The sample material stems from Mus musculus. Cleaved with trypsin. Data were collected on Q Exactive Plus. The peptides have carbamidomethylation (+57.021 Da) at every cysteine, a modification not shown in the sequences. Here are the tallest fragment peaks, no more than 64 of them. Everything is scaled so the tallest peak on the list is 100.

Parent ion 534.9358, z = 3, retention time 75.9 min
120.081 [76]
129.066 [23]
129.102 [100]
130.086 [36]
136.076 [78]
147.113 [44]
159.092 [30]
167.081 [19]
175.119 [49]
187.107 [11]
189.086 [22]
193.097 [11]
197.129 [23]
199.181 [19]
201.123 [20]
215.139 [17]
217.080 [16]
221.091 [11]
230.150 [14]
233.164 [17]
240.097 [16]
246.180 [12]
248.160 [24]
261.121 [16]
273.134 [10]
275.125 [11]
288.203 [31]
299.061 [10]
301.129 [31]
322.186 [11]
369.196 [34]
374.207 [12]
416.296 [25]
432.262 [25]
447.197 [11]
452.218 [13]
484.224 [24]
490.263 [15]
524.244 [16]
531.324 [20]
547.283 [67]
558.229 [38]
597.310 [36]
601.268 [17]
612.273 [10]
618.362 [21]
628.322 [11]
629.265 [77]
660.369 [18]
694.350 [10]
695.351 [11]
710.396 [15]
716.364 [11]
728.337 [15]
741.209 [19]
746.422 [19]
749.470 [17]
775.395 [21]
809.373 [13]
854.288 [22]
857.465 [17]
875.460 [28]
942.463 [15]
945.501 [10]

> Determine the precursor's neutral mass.
(m/z − 1.00728) × 3 = 1601.786 Da.

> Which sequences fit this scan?
1. HYEQAVEQSVWVK, 99%

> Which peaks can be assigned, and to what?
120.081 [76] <unassigned>
129.066 [23] <unassigned>
129.102 [100] <y1-H2O>
130.086 [36] <y1-NH3>
136.076 [78] <imm Y>
147.113 [44] <y1>
159.092 [30] <imm W>
167.081 [19] <unassigned>
175.119 [49] <unassigned>
187.107 [11] <unassigned>
189.086 [22] <unassigned>
193.097 [11] <unassigned>
197.129 [23] <unassigned>
199.181 [19] <unassigned>
201.123 [20] <unassigned>
215.139 [17] <unassigned>
217.080 [16] <unassigned>
221.091 [11] <unassigned>
230.150 [14] <unassigned>
233.164 [17] <unassigned>
240.097 [16] <unassigned>
246.180 [12] <y2>
248.160 [24] <unassigned>
261.121 [16] <unassigned>
273.134 [10] <a2>
275.125 [11] <unassigned>
288.203 [31] <unassigned>
299.061 [10] <unassigned>
301.129 [31] <b2>
322.186 [11] <unassigned>
369.196 [34] <unassigned>
374.207 [12] <unassigned>
416.296 [25] <unassigned>
432.262 [25] <y3>
447.197 [11] <unassigned>
452.218 [13] <unassigned>
484.224 [24] <unassigned>
490.263 [15] <unassigned>
524.244 [16] <unassigned>
531.324 [20] <y4>
547.283 [67] <unassigned>
558.229 [38] <b4>
597.310 [36] <unassigned>
601.268 [17] <a5>
612.273 [10] <unassigned>
618.362 [21] <y5>
628.322 [11] <unassigned>
629.265 [77] <b5>
660.369 [18] <unassigned>
694.350 [10] <unassigned>
695.351 [11] <unassigned>
710.396 [15] <unassigned>
716.364 [11] <unassigned>
728.337 [15] <b6>
741.209 [19] <unassigned>
746.422 [19] <y6>
749.470 [17] <unassigned>
775.395 [21] <unassigned>
809.373 [13] <unassigned>
854.288 [22] <unassigned>
857.465 [17] <unassigned>
875.460 [28] <y7>
942.463 [15] <unassigned>
945.501 [10] <unassigned>

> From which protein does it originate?
Tectonin beta-propeller repeat-containing protein 1 (Tecpr1, Q80VP0), residues 604 to 616.

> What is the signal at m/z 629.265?
The ion b5 accounts for m/z 629.265: the first 5 residues (HYEQA), charge 1+.

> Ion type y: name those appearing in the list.
y1, y2, y3, y4, y5, y6 and y7.